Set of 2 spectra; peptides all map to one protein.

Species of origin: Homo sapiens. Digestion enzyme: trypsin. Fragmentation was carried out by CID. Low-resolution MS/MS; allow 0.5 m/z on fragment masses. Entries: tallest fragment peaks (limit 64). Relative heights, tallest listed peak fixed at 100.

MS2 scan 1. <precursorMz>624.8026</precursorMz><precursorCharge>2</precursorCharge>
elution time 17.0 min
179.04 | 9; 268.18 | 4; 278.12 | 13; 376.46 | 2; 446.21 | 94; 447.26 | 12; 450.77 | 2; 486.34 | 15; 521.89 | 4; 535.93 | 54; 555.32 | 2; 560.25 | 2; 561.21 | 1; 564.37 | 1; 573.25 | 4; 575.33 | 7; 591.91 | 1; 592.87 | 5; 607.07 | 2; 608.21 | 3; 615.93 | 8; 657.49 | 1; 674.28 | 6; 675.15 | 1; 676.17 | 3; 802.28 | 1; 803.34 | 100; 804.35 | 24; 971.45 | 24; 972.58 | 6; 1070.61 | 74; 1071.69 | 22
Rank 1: [TMT6plex]-DDITEPAVC[Carbamidomethyl]
Probability correct: 99%
Matched peaks:
179.04 | 9 y1; 268.18 | 4 none; 278.12 | 13 y2; 376.46 | 2 none; 446.21 | 94 y4; 447.26 | 12 y4 13C; 450.77 | 2 none; 486.34 | 15 none; 521.89 | 4 none; 535.93 | 54 none; 555.32 | 2 b3-H2O; 560.25 | 2 none; 561.21 | 1 none; 564.37 | 1 none; 573.25 | 4 b3; 575.33 | 7 y5; 591.91 | 1 none; 592.87 | 5 none; 607.07 | 2 none; 608.21 | 3 none; 615.93 | 8 p-H2O²⁺; 657.49 | 1 none; 674.28 | 6 b4; 675.15 | 1 b4 13C; 676.17 | 3 y6; 802.28 | 1 none; 803.34 | 100 b5; 804.35 | 24 b5 13C; 971.45 | 24 b7; 972.58 | 6 b7 13C; 1070.61 | 74 b8; 1071.69 | 22 b8 13C

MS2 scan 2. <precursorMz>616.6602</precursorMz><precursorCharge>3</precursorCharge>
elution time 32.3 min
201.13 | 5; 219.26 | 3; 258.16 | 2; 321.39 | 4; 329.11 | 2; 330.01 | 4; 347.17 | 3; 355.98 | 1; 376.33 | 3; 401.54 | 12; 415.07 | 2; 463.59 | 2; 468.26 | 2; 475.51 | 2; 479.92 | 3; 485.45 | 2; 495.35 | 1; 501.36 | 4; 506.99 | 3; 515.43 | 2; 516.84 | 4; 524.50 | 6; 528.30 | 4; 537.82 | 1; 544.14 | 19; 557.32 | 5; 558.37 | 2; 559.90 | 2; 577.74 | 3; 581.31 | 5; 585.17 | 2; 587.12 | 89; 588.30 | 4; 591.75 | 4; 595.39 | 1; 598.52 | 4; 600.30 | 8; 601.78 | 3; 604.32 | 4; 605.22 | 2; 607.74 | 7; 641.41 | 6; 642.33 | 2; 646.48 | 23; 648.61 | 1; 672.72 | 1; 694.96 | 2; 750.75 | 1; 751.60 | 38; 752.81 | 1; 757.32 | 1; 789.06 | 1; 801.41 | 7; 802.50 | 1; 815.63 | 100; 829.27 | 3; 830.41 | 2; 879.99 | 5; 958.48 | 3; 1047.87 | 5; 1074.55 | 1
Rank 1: [TMT6plex]-NLALC[Carbamidomethyl]PANHAPLQEA
Probability correct: 99%
Matched peaks:
201.13 | 5 y2-H2O; 219.26 | 3 none; 258.16 | 2 none; 321.39 | 4 none; 329.11 | 2 y3-H2O; 330.01 | 4 none; 347.17 | 3 y3; 355.98 | 1 none; 376.33 | 3 none; 401.54 | 12 b5²⁺; 415.07 | 2 none; 463.59 | 2 none; 468.26 | 2 none; 475.51 | 2 none; 479.92 | 3 none; 485.45 | 2 b7²⁺; 495.35 | 1 none; 501.36 | 4 none; 506.99 | 3 none; 515.43 | 2 none; 516.84 | 4 none; 524.50 | 6 y10²⁺; 528.30 | 4 b3; 537.82 | 1 none; 544.14 | 19 none; 557.32 | 5 y5; 558.37 | 2 y5 13C; 559.90 | 2 none; 577.74 | 3 none; 581.31 | 5 none; 585.17 | 2 none; 587.12 | 89 none; 588.30 | 4 none; 591.75 | 4 none; 595.39 | 1 none; 598.52 | 4 none; 600.30 | 8 none; 601.78 | 3 none; 604.32 | 4 y11²⁺; 605.22 | 2 none; 607.74 | 7 none; 641.41 | 6 b4; 642.33 | 2 b4 13C; 646.48 | 23 b10²⁺; 648.61 | 1 none; 672.72 | 1 none; 694.96 | 2 b11²⁺; 750.75 | 1 none; 751.60 | 38 b12²⁺; 752.81 | 1 none; 757.32 | 1 none; 789.06 | 1 none; 801.41 | 7 b5; 802.50 | 1 b5 13C; 815.63 | 100 b13²⁺; 829.27 | 3 none; 830.41 | 2 none; 879.99 | 5 b14²⁺; 958.48 | 3 none; 1047.87 | 5 none; 1074.55 | 1 none

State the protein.
Junction plakoglobin (JUP, P14923).

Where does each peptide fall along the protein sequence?
DDITEPAVC (449-457), NLALCPANHAPLQEA (507-521).

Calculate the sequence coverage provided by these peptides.
24 out of 745 residues (3%).